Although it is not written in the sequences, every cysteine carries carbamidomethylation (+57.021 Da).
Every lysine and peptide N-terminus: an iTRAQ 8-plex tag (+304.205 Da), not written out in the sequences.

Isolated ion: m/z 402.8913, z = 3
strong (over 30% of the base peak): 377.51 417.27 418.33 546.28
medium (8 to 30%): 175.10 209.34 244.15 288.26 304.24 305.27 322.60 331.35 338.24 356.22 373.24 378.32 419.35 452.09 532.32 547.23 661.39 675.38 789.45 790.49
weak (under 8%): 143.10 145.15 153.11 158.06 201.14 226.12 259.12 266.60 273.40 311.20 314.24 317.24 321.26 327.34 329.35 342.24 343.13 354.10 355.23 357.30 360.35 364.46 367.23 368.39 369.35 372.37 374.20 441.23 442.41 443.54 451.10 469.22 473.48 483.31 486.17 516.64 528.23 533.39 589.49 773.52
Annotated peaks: 175.10 = y1 +R, 304.24 = y2 +E, 417.27 = y3 +I, 209.34 = y3^2+, 546.28 = y4 +E, 675.38 = y5 +E, 338.24 = y5^2+, 789.45 = y6 +N, 418.33 = b1 +I, 532.32 = b2 +N, 661.39 = b3 +E, 331.35 = b3^2+, 419.35 = b1 13C, 533.39 = b2 13C, 547.23 = y4 13C
Candidate: INEEIER
Assignment confidence: 65%
Other possibilities: LNEELER (30%)
The sequence fits with Ile and with Leu.

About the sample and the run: The analysed material came from Rattus rattus. Experimental condition: material: INS-1E insulinoma cells; strain: INS-1E. Proteins were subjected to digestion with trypsin. Which instrument and fragmentation? LTQ Orbitrap Velos and CID. Fragments were measured at unit resolution, so match them within 0.5 m/z.